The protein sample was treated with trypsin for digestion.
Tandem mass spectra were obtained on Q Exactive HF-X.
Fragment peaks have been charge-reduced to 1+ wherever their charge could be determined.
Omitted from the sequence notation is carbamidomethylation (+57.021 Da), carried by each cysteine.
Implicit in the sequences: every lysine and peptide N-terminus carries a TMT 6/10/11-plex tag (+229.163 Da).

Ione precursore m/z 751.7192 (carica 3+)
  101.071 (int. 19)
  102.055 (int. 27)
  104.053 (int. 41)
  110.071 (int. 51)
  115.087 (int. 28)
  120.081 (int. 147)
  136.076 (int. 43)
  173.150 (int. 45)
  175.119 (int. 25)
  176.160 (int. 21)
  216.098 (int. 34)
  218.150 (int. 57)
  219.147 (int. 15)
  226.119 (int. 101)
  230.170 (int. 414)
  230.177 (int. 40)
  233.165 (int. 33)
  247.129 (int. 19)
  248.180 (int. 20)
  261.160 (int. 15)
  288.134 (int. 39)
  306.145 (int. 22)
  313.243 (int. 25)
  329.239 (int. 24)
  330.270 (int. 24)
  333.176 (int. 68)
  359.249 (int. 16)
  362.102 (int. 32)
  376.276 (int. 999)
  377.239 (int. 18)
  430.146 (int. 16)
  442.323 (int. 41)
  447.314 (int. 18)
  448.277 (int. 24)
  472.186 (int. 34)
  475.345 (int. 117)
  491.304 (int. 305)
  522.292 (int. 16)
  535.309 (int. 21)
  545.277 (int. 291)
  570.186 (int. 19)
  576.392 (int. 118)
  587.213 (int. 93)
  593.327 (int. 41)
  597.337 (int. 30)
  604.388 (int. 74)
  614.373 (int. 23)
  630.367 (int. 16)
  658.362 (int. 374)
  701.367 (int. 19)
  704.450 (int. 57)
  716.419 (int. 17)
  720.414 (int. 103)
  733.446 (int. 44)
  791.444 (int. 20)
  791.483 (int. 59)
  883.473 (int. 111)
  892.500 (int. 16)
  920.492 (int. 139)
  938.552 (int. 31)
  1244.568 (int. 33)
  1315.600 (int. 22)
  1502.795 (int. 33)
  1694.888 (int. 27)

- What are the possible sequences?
  AEDIPQMDDAFSQTVK, 99%

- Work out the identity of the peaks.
  376.276 [y1 +K] | 475.345 [y2 +V] | 576.392 [y3 +T] | 704.450 [y4 +Q] | 791.483 [y5 +S] | 938.552 [y6 +F] | 545.277 [b3 +AED] | 658.362 [b4 +I] | 883.473 [b6 +PQ] | 1244.568 [b9 +MDD] | 1315.600 [b10 +A] | 359.249 [y1-17] | 630.367 [a4] | 216.098 [int. SQ] | 226.119 [int. PQ] | 288.134 [int. AFS-18] | 306.145 [int. AFS] | 362.102 [int. MDD] | 472.186 [int. PQMD] | 587.213 [int. PQMDD] | 101.071 [imm(Q)] | 102.055 [imm(E)] | 104.053 [imm(M)] | 120.081 [imm(F)] | 230.170 [cleaved tag]

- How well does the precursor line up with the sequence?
  Theoretical m/z = 751.7206, thus error = -1.9 ppm.

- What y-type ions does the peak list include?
  y1, y2, y3, y4, y5 and y6.